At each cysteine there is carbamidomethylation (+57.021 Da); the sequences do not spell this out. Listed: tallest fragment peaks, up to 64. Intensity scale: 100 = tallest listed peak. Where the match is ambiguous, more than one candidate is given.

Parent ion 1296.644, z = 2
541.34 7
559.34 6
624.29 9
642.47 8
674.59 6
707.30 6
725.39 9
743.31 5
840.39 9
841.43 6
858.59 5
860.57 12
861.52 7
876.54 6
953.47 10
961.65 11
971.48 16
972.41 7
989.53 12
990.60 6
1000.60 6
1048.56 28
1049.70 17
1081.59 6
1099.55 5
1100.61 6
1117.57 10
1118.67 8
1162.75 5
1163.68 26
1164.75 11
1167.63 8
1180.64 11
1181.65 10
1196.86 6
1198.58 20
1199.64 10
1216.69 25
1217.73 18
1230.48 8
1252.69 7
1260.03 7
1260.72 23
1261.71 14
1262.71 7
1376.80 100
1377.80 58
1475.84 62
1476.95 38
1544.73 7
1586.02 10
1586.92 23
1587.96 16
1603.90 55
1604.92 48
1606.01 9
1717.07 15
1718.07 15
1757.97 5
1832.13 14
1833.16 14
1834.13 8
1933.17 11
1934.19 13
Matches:
- EAQETTTDIQVVNDSTWDSLVLK | firm
PTMs: none | Monoisotopic mass: 2591.2603 Da | Bond coverage: 13 of 22 | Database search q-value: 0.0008 | Precursor neutral mass: 2591.273 Da | Peptide ends: one end was not made by the enzyme | Residues whose order the peaks leave open: E1-A2, Q3-T5, V12-N13, D18-K23
Annotated peaks:
ion	m/z
y_6	674.59
y_7	860.57
y_8	961.65
y_9	1048.56
y_10	1163.68
y_12	1376.80
y_13	1475.84
y_14	1603.90
y_15	1717.07
y_16	1832.13
y_17	1933.17
y_21^2	1196.86
b_5	559.34
b_8	876.54
b_9	989.53
b_10	1117.57
b_11	1216.69
b_14	1544.73
y_11-NH3	1260.72
y_14-NH3	1586.92
b_5-H2O	541.34
b_6-H2O	642.47
b_7-H2O	743.31
b_9-H2O	971.48
b_10-H2O	1099.55
b_10-NH3	1100.61
b_11-H2O	1198.58
y_7 isotope	861.52
b_9 isotope	990.60
y_9 isotope	1049.70
b_10 isotope	1118.67
y_10 isotope	1164.75
b_11 isotope	1217.73
y_11-NH3 isotope	1261.71
y_12 isotope	1377.80
y_13 isotope	1476.95
y_14-NH3 isotope	1587.96
y_14 isotope	1604.92
y_15 isotope	1718.07
y_16 isotope	1833.16
y_17 isotope	1934.19

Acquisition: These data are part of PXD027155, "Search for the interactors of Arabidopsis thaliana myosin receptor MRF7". Sample origin: Arabidopsis thaliana. Sample details: strain: Col-0; material: whole seedlings; genotype: overexpression of GFP-ΔMRF7 (lacking DUF593); treatment: GFP-Trap pull-down; time: 2 weeks; medium: half-strength MS agar; extract: GFP-Trap co-immunoprecipitate, in-gel trypsin digest. The enzyme used for digestion was trypsin. The spectra come from LTQ Orbitrap Velos, and fragmentation was by CID. Expect fragment mass errors of up to 0.5 m/z.